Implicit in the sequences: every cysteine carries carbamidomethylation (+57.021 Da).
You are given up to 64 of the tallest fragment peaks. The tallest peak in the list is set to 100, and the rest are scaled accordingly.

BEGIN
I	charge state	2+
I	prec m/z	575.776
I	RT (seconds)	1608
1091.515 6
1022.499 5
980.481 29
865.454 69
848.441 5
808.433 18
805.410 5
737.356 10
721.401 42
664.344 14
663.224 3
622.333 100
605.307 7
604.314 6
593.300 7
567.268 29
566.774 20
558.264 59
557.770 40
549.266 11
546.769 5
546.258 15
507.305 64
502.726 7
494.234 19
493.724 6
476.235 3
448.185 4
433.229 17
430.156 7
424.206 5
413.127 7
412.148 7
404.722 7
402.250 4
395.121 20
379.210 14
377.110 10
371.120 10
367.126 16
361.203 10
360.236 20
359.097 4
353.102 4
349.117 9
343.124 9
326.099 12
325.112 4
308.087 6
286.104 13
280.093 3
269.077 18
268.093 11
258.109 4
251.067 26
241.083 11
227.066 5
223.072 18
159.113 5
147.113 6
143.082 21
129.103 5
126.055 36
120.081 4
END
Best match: [Acetyl]-QDGSVDFGRK (very strong, 99%)
Calculated mass: 1149.5415 Da
Matched intensity: 58%
Protein match: Fibrinogen beta chain (FGB, P02675)
Protein positions: 286-295
Species: Homo sapiens
Marked peaks:
147.113  y1
360.236  y3
507.305  y4
622.333  y5
721.401  y6
361.203  y6^2
808.433  y7
404.722  y7^2
865.454  y8
433.229  y8^2
980.481  y9
286.104  b2
343.124  b3
430.156  b4
502.726  b9^2
129.103  y1-H2O
605.307  y5-NH3
268.093  b2-H2O
269.077  b2-NH3
325.112  b3-H2O
326.099  b3-NH3
412.148  b4-H2O
413.127  b4-NH3
493.724  b9-H2O^2
143.082  a1
258.109  a2
566.774  precursor-H2O^2
567.268  precursor-NH3^2
120.081  F immonium

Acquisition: Organism of origin: Homo sapiens. The peptides result from digestion with trypsin. Method used for fragmentation: HCD.